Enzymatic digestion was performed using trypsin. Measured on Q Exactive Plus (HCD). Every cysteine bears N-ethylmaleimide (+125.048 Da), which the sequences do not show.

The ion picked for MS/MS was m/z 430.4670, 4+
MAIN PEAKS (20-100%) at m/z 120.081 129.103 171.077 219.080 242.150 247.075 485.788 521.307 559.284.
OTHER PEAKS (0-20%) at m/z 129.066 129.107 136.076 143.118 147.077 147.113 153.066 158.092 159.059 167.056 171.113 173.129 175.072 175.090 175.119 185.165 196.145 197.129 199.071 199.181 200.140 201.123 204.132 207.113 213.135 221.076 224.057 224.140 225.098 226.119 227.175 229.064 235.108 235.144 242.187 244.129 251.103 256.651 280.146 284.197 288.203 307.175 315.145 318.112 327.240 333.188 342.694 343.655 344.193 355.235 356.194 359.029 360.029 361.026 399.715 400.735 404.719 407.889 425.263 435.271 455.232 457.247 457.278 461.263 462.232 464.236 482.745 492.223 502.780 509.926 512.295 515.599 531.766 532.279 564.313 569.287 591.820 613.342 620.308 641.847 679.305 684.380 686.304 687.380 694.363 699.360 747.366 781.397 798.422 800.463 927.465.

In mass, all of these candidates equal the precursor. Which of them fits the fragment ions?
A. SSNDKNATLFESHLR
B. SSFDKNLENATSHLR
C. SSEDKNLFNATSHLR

Choose B, SSFDKNLENATSHLR. Matches (b and y ions) = 8 for A, 19 for B and 14 for C.

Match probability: 0.99
Fragment matches: imm F 120.081 | a2 147.077 | y1-NH3 158.092 | b2 175.072 | y1 175.119 | y3^2 213.135 | y4^2 256.651 | y2 288.203 | y5^2 307.175 | y6^2 342.694 | y7^2 399.715 | y3 425.263 | y8-H2O^2 455.232 | y8^2 464.236 | y4 512.295 | y13^3 515.599 | y10-NH3^2 569.287 | y5 613.342 | y11^2 641.847 | b6 679.305 | y6 684.380 | y12^2 699.360 | y7-NH3 781.397 | y7 798.422 | y8 927.465
Likely also present: DMAGLLKPESAR (3+), giving b2 247.075 | b3 318.112 | y3 333.188 | y4 462.232 | y5 559.284 | y6 687.380 | y7 800.463